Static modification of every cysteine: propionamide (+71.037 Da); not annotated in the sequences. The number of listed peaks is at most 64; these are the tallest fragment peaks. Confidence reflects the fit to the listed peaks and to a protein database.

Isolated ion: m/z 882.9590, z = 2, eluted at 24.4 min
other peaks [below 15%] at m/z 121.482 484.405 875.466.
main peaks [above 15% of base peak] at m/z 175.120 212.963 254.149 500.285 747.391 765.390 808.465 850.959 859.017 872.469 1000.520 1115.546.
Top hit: LSAIQHDQPM[Oxidation]KPLDR [0.90]
Mods: oxidation on M10; Calculated monoisotopic mass: 1763.8989 Da; Cleavages seen: 6 of 14; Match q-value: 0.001; Precursor neutral mass: 1763.903 Da
Ions assigned: 175.120 -> y1 +R, 500.285 -> y4 +PLD, 872.469 -> y7 +PM[Oxidation]K, 1000.520 -> y8 +Q, 1115.546 -> y9 +D, 747.391 -> y12²⁺ +IQH, 765.390 -> b7, 808.465 -> y7-CH4SO, 254.149 -> b3-H2O, 850.959 -> parent-CH4SO²⁺

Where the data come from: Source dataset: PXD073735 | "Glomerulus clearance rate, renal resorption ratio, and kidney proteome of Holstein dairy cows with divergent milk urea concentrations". The sample is from Bos taurus. The sample: strain: German Holstein; material: kidney cortex and medulla; medium: total mixed ration, 15% crude protein. Digestion of the proteins employed trypsin. Mass spectrometer: Q Exactive HF.